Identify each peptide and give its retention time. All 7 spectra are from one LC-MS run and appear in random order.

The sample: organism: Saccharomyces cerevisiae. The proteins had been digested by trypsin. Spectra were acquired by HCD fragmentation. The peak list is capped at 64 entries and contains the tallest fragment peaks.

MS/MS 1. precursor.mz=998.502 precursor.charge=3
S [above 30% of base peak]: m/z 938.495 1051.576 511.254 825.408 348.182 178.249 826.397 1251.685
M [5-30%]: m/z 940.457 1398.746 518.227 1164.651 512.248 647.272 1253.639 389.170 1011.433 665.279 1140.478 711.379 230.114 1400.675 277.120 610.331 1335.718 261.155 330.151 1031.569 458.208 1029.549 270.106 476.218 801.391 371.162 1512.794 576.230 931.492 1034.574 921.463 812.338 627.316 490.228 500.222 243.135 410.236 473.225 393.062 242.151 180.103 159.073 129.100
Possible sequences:
#1 ASETFEFQAEITQLM[Oxidation]SLIINTVYSNK (high)
What each peak is: 129.100: y1-H2O, 159.073: b2, 230.114: internal-TQ, 242.151: internal-QL, 243.135: internal-EI, 261.155: y2, 270.106: b3-H2O, 277.120: internal-FE, 348.182: y3, 371.162: b4-H2O, 389.170: b4, 476.218: internal-QLM[Oxidation]S, 511.254: y4, 518.227: b5-H2O, 610.331: y5, 647.272: b6-H2O, 665.279: b6, 711.379: y6, 812.338: b7, 825.408: y7, 921.463: y8-NH3, 938.495: y8, 1011.433: b9, 1051.576: y9, 1140.478: b10, 1164.651: y10, 1251.685: y11, 1398.746: y12
RT (min): 114.3

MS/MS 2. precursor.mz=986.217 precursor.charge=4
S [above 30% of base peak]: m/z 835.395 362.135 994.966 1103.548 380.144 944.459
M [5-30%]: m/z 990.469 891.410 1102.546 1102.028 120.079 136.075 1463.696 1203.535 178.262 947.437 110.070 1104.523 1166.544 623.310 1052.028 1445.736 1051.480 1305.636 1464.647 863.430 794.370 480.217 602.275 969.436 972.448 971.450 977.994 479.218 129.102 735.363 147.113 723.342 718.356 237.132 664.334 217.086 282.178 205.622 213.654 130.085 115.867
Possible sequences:
#1 DTYVQFHVLSDTGFETLTGDKAAELSGSHPDYNQAK (high)
What each peak is: 110.070: immonium H, 120.079: immonium F, 129.102: y1-H2O, 130.085: y1-NH3, 136.075: immonium Y, 147.113: y1, 217.086: b2, 362.135: b3-H2O, 380.144: b3, 479.218: b4, 602.275: y11++, 623.310: y5, 723.342: y13++, 794.370: y15++, 835.395: y7, 891.410: b7, 944.459: y18++, 972.448: y8, 990.469: b8, 994.966: y19++, 1102.028: y21++, 1103.548: b9, 1166.544: y22++, 1203.535: y11, 1305.636: b11, 1463.696: b13
RT (min): 94.4

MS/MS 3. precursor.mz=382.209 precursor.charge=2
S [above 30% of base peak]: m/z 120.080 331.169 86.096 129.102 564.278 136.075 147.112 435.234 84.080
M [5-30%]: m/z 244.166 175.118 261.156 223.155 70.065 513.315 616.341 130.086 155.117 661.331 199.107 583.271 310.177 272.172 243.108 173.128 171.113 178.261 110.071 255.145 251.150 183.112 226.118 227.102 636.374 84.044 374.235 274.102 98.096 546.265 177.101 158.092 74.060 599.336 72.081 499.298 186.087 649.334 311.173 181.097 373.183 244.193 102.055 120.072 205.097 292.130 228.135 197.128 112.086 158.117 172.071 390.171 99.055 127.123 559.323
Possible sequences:
#1 FGNAINK (high)
What each peak is: 84.080: immonium K-NH3, 86.096: immonium L/I, 120.080: immonium F, 129.102: y1-H2O, 130.086: y1-NH3, 147.112: y1, 177.101: a2, 205.097: b2, 243.108: internal-GNA, 261.156: y2, 374.235: y3, 390.171: b4, 559.323: y5, 616.341: y6
RT (min): 48.9

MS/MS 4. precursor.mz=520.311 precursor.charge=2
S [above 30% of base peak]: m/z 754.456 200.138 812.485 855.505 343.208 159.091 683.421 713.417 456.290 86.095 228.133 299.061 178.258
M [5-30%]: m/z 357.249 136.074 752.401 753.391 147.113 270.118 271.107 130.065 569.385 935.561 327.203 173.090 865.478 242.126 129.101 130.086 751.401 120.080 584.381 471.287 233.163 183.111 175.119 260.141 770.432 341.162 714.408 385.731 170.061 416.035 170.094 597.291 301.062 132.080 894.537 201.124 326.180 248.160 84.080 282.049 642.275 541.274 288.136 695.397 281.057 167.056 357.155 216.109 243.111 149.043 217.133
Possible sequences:
#1 NLVEINPLK (high)
What each peak is: 84.080: immonium K-NH3, 86.095: immonium L/I, 129.101: y1-H2O, 130.086: y1-NH3, 147.113: y1, 200.138: a2, 228.133: b2, 327.203: b3, 357.249: y3, 471.287: y4, 584.381: y5, 695.397: y6-H2O, 713.417: y6, 812.485: y7
RT (min): 82.8

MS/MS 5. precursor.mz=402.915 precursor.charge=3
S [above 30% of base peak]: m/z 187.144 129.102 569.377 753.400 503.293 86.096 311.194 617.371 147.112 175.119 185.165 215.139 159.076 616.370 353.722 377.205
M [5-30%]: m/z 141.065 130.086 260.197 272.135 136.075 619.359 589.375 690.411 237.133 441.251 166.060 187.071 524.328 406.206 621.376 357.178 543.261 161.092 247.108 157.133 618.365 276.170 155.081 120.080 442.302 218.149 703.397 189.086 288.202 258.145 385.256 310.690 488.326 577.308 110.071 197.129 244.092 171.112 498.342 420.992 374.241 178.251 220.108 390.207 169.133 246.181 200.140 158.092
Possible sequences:
#1 LVLKPLHGSSR (high)
What each peak is: 86.096: immonium L/I, 110.071: immonium H, 158.092: y1-NH3, 175.119: y1, 185.165: a2, 272.135: y5++, 377.205: y7++, 406.206: y4, 441.251: y8++, 543.261: y5, 753.400: y7
RT (min): 54.5

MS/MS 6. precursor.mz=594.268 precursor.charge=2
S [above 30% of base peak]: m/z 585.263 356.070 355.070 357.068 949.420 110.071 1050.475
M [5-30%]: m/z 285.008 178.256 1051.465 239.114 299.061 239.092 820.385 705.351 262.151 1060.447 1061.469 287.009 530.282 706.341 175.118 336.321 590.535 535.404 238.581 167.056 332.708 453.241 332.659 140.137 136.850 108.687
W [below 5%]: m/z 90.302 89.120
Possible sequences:
#1 HTEDTVNESR (high)
What each peak is: 110.071: immonium H, 175.118: y1, 239.114: b2, 262.151: y2, 585.263: prec-H2O++, 705.351: y6, 820.385: y7, 949.420: y8, 1050.475: y9
RT (min): 33.2

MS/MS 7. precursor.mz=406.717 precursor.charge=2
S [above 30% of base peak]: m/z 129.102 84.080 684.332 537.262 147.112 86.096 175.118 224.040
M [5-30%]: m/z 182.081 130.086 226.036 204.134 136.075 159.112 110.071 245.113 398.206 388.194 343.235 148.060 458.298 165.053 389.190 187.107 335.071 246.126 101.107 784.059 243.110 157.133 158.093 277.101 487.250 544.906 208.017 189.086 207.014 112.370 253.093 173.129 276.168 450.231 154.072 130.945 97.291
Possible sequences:
#1 KFSSTSR (fairly high)
What each peak is: 84.080: immonium K-NH3, 101.107: a1, 158.093: y1-NH3, 175.118: y1, 276.168: b2, 398.206: prec-NH3++, 450.231: b4, 537.262: y5, 684.332: y6
RT (min): 30.1